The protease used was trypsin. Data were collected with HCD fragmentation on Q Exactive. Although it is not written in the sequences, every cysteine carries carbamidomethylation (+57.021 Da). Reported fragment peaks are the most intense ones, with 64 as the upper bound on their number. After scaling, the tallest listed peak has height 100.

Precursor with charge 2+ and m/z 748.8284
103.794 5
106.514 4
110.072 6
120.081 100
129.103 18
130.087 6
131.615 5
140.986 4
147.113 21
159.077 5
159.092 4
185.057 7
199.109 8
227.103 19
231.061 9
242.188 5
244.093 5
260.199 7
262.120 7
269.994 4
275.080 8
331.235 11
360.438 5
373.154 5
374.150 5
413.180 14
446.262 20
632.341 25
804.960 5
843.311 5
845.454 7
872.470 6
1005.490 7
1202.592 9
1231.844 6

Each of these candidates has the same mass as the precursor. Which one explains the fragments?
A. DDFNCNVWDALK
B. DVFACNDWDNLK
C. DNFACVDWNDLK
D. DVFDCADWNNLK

Option A. Matched b and y ion counts: 8 for A, 2 for B, 2 for C and 2 for D.

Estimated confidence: near certain, 99%
Matched peaks: y1 147.11 | y2 260.20 | y3 331.24 | y4 446.26 | y5 632.34 | y7 845.45 | y8 1005.49 | b2 231.06 | y1-18 129.10 | y1-17 130.09 | y2-18 242.19 | internal FN 262.12 | internal NC 275.08 | internal WDA 373.15 | internal CNV 374.15 | F immonium 120.08 | W immonium 159.09